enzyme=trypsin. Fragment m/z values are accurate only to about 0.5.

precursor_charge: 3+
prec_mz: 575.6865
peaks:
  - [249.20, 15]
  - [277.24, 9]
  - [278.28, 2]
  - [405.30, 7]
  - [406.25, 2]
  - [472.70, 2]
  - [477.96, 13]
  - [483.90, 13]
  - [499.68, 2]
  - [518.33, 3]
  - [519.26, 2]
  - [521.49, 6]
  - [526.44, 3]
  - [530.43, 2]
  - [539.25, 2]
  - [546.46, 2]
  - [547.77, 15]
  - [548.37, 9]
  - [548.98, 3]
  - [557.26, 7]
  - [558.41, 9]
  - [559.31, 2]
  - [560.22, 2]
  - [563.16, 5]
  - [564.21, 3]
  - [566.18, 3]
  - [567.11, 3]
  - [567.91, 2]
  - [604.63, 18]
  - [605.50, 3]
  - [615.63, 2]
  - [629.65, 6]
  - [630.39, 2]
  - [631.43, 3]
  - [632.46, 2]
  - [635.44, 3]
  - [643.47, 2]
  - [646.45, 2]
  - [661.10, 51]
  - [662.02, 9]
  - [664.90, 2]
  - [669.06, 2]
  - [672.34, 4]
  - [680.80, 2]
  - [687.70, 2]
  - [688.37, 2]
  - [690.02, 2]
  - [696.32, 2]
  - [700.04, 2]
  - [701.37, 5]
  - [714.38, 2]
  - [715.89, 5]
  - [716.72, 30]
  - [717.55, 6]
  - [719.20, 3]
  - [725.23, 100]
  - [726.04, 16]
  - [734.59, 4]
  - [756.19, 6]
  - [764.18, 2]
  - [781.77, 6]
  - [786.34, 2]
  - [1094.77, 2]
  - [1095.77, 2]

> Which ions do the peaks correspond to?
1094.77 (y(10)+) | 547.77 (y(10)++) | 604.63 (y(11)++) | 661.10 (y(12)++) | 725.23 (y(13)++) | 483.90 (y(13)+++) | 277.24 (b(2)+) | 405.30 (b(3)+) | 518.33 (b(4)+) | 631.43 (b(5)+) | 716.72 (b(13)++) | 249.20 (a(2)+) | 406.25 (b(3)+ iso1) | 1095.77 (y(10)+ iso1)

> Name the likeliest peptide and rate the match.
YLQIIPLGIAHLVFK
Posterior probability: 99%
Lower-ranked matches: none found